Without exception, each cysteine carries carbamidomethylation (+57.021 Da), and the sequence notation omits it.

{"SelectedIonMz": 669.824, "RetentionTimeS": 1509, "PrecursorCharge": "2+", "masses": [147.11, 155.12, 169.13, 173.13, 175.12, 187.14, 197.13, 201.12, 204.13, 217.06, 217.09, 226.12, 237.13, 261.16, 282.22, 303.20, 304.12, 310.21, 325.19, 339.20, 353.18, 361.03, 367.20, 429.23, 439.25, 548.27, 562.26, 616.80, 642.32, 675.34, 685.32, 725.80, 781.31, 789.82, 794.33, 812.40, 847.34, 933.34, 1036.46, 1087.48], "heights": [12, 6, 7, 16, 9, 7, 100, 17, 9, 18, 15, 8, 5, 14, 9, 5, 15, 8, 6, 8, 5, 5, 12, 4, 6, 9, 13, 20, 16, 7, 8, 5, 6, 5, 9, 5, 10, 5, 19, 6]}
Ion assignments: 175.12 [y_1+]; 562.26 [y_5+]; 675.34 [y_6+]; 812.40 [y_7+]; 353.18 [b_4+]; 325.19 [a_4+]
Best candidate: (pyro)-QAGLSSHLSGNER - 90%
PTMs: cyclisation to pyroglutamate on the N-terminus; Formula: C54H87N19O21; Bonds covered: 5 of 12; Source protein: Transforming growth factor-beta-induced protein ig-h3 (TGFBI, P55906); Protein positions: 397-409; Organism: Bos taurus; Observed mass: 1337.633 Da

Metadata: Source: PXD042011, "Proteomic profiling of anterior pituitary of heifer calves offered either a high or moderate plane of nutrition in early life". The sample is from Bos taurus. The sample: material: anterior pituitary; treatment: high plane of nutrition; time: 21 weeks of age. The proteins underwent trypsin digestion. Precursors were fragmented using HCD; instrument: Q Exactive HF.